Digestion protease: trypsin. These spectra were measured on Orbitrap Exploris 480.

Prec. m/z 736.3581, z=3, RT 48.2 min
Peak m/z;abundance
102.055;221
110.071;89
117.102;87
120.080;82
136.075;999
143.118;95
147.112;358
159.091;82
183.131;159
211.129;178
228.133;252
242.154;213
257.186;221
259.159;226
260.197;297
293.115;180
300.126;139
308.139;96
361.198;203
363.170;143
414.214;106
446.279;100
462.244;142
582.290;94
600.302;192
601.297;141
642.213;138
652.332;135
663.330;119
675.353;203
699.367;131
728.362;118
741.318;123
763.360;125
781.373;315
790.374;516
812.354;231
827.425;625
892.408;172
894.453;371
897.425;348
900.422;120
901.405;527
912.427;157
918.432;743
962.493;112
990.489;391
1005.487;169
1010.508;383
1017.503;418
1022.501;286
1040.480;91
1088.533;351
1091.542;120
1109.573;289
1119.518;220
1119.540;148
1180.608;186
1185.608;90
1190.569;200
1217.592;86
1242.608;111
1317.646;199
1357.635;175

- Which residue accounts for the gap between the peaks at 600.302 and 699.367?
  The spacing comes out at 99.065. That corresponds to valine (V), residue mass 99.068.

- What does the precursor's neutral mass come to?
  Using (m/z − 1.00728) × 3, the mass is 2206.052 Da.

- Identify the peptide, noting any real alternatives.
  {"VQDKEVGAYEAVQDDNWLK": "99%"}

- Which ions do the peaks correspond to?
  102.055 = imm(E), 136.075 = imm(Y), 147.112 = y1, 159.091 = imm(W), 228.133 = b2, 260.197 = y2, 293.115 = int. YE, 414.214 = b8^2, 446.279 = y3, 582.290 = b5-H2O, 600.302 = b5, 675.353 = y5, 699.367 = b6, 790.374 = y6, 827.425 = b8, 900.422 = y7-H2O, 901.405 = y7-NH3, 918.432 = y7, 962.493 = a9, 990.489 = b9, 1017.503 = y8, 1088.533 = y9, 1091.542 = a10, 1119.540 = b10, 1190.569 = b11, 1217.592 = y10

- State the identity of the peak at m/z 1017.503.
  What appears at m/z 1017.503 is y8, namely the last 8 residues (VQDDNWLK), charge 1+.

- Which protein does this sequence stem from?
  Malate dehydrogenase (EOD39_2447, A0A444U1B1, Acipenser ruthenus), residues 247 to 265; it is shared, with other genes numbering 1.

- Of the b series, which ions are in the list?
  b2, b5, b6, b8, b9, b10 and b11.

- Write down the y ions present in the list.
  y1, y2, y3, y5, y6, y7, y8, y9 and y10.